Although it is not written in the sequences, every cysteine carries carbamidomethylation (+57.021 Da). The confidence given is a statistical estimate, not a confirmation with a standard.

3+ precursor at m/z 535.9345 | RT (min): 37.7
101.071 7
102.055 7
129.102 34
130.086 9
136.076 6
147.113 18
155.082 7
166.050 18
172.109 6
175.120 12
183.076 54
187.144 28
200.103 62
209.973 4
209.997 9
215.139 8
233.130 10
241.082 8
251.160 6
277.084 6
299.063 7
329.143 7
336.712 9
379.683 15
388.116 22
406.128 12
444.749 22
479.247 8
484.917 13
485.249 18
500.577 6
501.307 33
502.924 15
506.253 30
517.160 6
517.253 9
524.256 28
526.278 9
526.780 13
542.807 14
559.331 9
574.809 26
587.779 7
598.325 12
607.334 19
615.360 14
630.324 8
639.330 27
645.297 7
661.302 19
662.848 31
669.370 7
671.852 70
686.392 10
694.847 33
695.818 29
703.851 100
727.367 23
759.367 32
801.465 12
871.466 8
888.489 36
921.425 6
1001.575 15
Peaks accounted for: 147.113 [y1], 559.331 [y4], 336.712 [y5(2+)], 801.465 [y6], 888.489 [y7], 444.749 [y7(2+)], 1001.575 [y8], 574.809 [y9(2+)], 639.330 [y10(2+)], 703.851 [y11(2+)], 200.103 [b2], 329.143 [b3], 129.102 [y1-H2O], 130.086 [y1-NH3], 871.466 [y7-NH3], 542.807 [y9-CH4SO(2+)], 607.334 [y10-CH4SO(2+)], 630.324 [y10-H2O(2+)], 671.852 [y11-CH4SO(2+)], 694.847 [y11-H2O(2+)], 759.367 [y12-NH3(2+)], 183.076 [b2-NH3], 172.109 [a2], 277.084 [internal EM(+15.99)], 388.116 [internal EEM(+15.99)-H2O], 406.128 [internal EEM(+15.99)], 101.071 [imm(Q)], 102.055 [imm(E)]
Candidate: AQEEM(+15.99)ISELRQQK [secure]
Mods: oxidation on M5
Theoretical neutral mass: 1604.7828 Da
Share of listed intensity explained: 58%
Cleavages seen: 9 of 12
From protein: Citron Rho-interacting kinase (CIT, O14578)
Protein positions: 804-816
Neutral mass: 1604.782 Da

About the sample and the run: Source organism: Homo sapiens. Recorded for this sample: material: cultured breast cancer cells. Peptides were produced with trypsin as the protease. Spectra were acquired by HCD fragmentation.